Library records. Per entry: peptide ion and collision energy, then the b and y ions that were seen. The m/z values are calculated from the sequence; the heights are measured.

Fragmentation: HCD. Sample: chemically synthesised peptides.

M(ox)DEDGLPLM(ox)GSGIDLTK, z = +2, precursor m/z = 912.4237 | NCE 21
147.113 (2) <y1>;
248.160 (4) <y2>;
263.070 (5) <b2>;
361.245 (3) <y3>;
392.112 (6) <b3>;
476.271 (6) <y4>;
507.139 (8) <b4>;
564.161 (6) <b5>;
574.305 (5) <y11++>;
589.356 (1) <y5>;
630.847 (1) <y12++>;
646.377 (4) <y6>;
677.245 (45) <b6>;
733.409 (2) <y7>;
774.297 (1) <b7>;
781.393 (2) <y15++>;
790.430 (11) <y8>;
887.382 (3) <b8>;
937.466 (6) <y9>;
1034.417 (4) <b9>;
1050.550 (2) <y10>;
1091.438 (1) <b10>;
1147.603 (100) <y11>;
1178.470 (2) <b11>;
1235.492 (1) <b12>;
1260.687 (2) <y12>;
1317.708 (6) <y13>;
1348.576 (2) <b13>;
1432.735 (4) <y14>;
1463.603 (1) <b14>;
1561.778 (1) <y15>;
1576.687 (1) <b15>;
1676.805 (1) <y16>;
1677.735 (1) <b16>

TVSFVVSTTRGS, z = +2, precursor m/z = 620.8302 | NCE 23
163.071 (2) <y2>;
201.123 (65) <b2>;
288.155 (19) <b3>;
319.172 (5) <y3>;
354.188 (1) <y7++>;
403.722 (2) <y8++>;
420.220 (11) <y4>;
435.224 (17) <b4>;
477.256 (3) <y9++>;
520.772 (9) <y10++>;
521.268 (24) <y5>;
534.292 (25) <b5>;
539.798 (8) <b10++>;
568.309 (3) <b11++>;
570.306 (1) <y11++>;
608.300 (78) <y6>;
633.361 (9) <b6>;
707.368 (100) <y7>;
720.393 (2) <b7>;
806.437 (39) <y8>;
821.440 (1) <b8>;
922.488 (1) <b9>;
953.505 (16) <y9>;
1040.537 (79) <y10>;
1078.589 (2) <b10>;
1139.605 (1) <y11>

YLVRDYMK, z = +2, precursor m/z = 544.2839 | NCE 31
147.113 (69) <y1>;
277.155 (20) <b2>;
278.153 (23) <y2>;
406.210 (3) <y6++>;
441.217 (27) <y3>;
462.752 (17) <y7++>;
532.324 (4) <b4>;
647.351 (69) <b5>;
712.345 (10) <y5>;
810.414 (77) <b6>;
811.413 (96) <y6>;
924.497 (28) <y7>;
941.455 (100) <b7>

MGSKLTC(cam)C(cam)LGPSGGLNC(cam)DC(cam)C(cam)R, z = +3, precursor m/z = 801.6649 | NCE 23
175.119 (5) <y1>;
189.069 (2) <b2>;
276.101 (1) <b3>;
335.150 (5) <y2>;
385.623 (3) <y5++>;
389.683 (1) <b7++>;
404.196 (4) <b4>;
442.644 (12) <y6++>;
469.698 (11) <b8++>;
495.180 (13) <y3>;
499.186 (3) <y7++>;
517.280 (7) <b5>;
526.240 (6) <b9++>;
527.697 (3) <y8++>;
554.751 (11) <b10++>;
556.208 (11) <y9++>;
599.724 (2) <y10++>;
603.277 (3) <b11++>;
610.207 (15) <y4>;
618.328 (8) <b6>;
646.793 (6) <b12++>;
648.250 (100) <y11++>;
675.304 (4) <b13++>;
676.761 (69) <y12++>;
703.815 (10) <b14++>;
733.303 (11) <y13++>;
760.357 (9) <b15++>;
770.238 (25) <y5>;
778.359 (9) <b7>;
813.318 (5) <y14++>;
817.378 (5) <b16++>;
884.281 (54) <y6>;
893.333 (5) <y15++>;
897.394 (3) <b17++>;
938.389 (16) <b8>;
943.857 (2) <y16++>;
954.907 (1) <b18++>;
997.365 (11) <y7>;
1000.399 (2) <y17++>;
1051.473 (29) <b9>;
1054.386 (22) <y8>;
1064.447 (2) <y18++>;
1107.963 (1) <y19++>;
1108.495 (43) <b10>;
1111.408 (30) <y9>;
1136.473 (6) <y20++>;
1198.440 (13) <y10>;
1292.580 (4) <b12>;
1295.493 (30) <y11>;
1349.601 (2) <b13>;
1352.514 (27) <y12>;
1406.623 (3) <b14>;
1465.598 (2) <y13>;
1519.707 (2) <b15>

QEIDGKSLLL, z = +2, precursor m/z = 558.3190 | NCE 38
132.102 (100) <y1>;
245.186 (87) <y2>;
258.108 (90) <b2>;
371.193 (25) <b3>;
492.772 (5) <b9++>;
573.397 (7) <y5>;
630.419 (23) <y6>;
671.336 (5) <b6>;
745.445 (40) <y7>;
758.368 (5) <b7>;
858.529 (12) <y8>

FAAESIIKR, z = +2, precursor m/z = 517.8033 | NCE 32
175.119 (15) <y1>;
219.113 (51) <b2>;
290.150 (14) <b3>;
303.214 (6) <y2>;
308.711 (6) <y5++>;
373.232 (6) <y6++>;
408.751 (29) <y7++>;
416.298 (14) <y3>;
419.193 (3) <b4>;
444.269 (24) <y8++>;
506.225 (1) <b5>;
529.382 (13) <y4>;
616.414 (55) <y5>;
619.309 (1) <b6>;
745.457 (42) <y6>;
816.494 (100) <y7>;
887.531 (31) <y8>

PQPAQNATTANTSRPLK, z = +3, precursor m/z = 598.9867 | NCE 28
147.113 (1) <y1>;
226.119 (32) <b2>;
351.219 (1) <y6++>;
357.250 (2) <y3>;
394.208 (1) <b4>;
408.240 (1) <y7++>;
443.759 (1) <y8++>;
494.283 (1) <y9++>;
513.351 (1) <y4>;
522.267 (1) <b5>;
544.807 (1) <y10++>;
580.325 (1) <y11++>;
600.383 (2) <y5>;
636.310 (2) <b6>;
637.347 (2) <y12++>;
701.376 (3) <y13++>;
707.347 (1) <b7>;
719.855 (1) <b14++>;
736.894 (3) <y14++>;
785.421 (100) <y15++>;
808.395 (1) <b8>;
815.473 (4) <y7>;
824.924 (1) <b16++>;
849.450 (1) <y16++>;
886.510 (3) <y8>;
909.442 (1) <b9>;
980.480 (1) <b10>;
987.558 (3) <y9>;
1088.606 (3) <y10>;
1159.643 (1) <y11>;
1273.686 (1) <y12>

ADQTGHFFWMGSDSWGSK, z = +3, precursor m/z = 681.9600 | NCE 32
147.113 (7) <y1>;
187.071 (2) <b2>;
234.145 (8) <y2>;
291.166 (25) <y3>;
315.130 (3) <b3>;
379.167 (4) <b7++>;
452.701 (1) <b8++>;
477.246 (13) <y4>;
477.703 (1) <y9++>;
545.741 (4) <b9++>;
564.278 (25) <y5>;
570.743 (1) <y10++>;
610.258 (5) <b6>;
611.261 (3) <b10++>;
679.305 (12) <y6>;
757.326 (12) <b7>;
766.337 (19) <y7>;
786.340 (3) <y13++>;
814.851 (2) <y14++>;
823.358 (100) <y8>;
865.375 (4) <y15++>;
904.395 (23) <b8>;
954.399 (39) <y9>;
986.918 (2) <y17++>;
1090.474 (14) <b9>;
1140.478 (10) <y10>;
1221.515 (1) <b10>;
1287.546 (8) <y11>;
1434.615 (4) <y12>

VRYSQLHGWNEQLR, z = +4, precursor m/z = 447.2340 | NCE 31
175.119 (84) <y1>;
256.177 (11) <b2>;
288.203 (100) <y2>;
384.868 (3) <y9+++>;
414.544 (3) <b10+++>;
416.262 (67) <y3>;
419.240 (3) <b3>;
423.217 (4) <y6++>;
442.741 (42) <b7++>;
471.251 (56) <b8++>;
506.272 (13) <b4>;
510.920 (7) <y12+++>;
545.304 (15) <y4>;
564.291 (22) <b9++>;
621.312 (69) <b10++>;
634.331 (24) <b5>;
685.834 (32) <b11++>;
747.415 (43) <b6>;
765.876 (3) <y12++>;
884.474 (17) <b7>;
941.495 (8) <b8>

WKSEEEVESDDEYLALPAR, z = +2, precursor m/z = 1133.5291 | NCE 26
175.119 (3) <y1>;
315.182 (34) <b2>;
343.209 (100) <y3>;
402.214 (7) <b3>;
456.293 (35) <y4>;
527.330 (21) <y5>;
531.256 (4) <b4>;
640.414 (13) <y6>;
660.299 (15) <b5>;
789.341 (17) <b6>;
803.477 (13) <y7>;
888.410 (34) <b7>;
932.520 (18) <y8>;
1017.452 (25) <b8>;
1040.490 (21) <y18++>;
1047.547 (25) <y9>;
1104.484 (7) <b9>;
1162.574 (15) <y10>;
1219.511 (15) <b10>;
1249.606 (47) <y11>;
1334.538 (11) <b11>;
1378.649 (61) <y12>;
1477.717 (37) <y13>;
1606.760 (18) <y14>;
1735.802 (13) <y15>;
1739.728 (7) <b14>;
1810.765 (6) <b15>;
1864.845 (6) <y16>;
1923.849 (25) <b16>;
1951.877 (17) <y17>

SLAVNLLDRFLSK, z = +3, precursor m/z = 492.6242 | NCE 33
147.113 (8) <y1>;
201.123 (31) <b2>;
234.145 (13) <y2>;
272.160 (7) <b3>;
325.703 (1) <y5++>;
347.229 (2) <y3>;
371.229 (1) <b4>;
383.216 (1) <y6++>;
439.758 (2) <y7++>;
494.297 (2) <y4>;
496.300 (5) <y8++>;
553.322 (26) <y9++>;
602.856 (25) <y10++>;
638.375 (100) <y11++>;
650.398 (5) <y5>;
694.917 (2) <y12++>;
765.425 (8) <y6>;
878.509 (11) <y7>;
991.594 (5) <y8>;
1105.636 (7) <y9>;
1129.636 (3) <b10>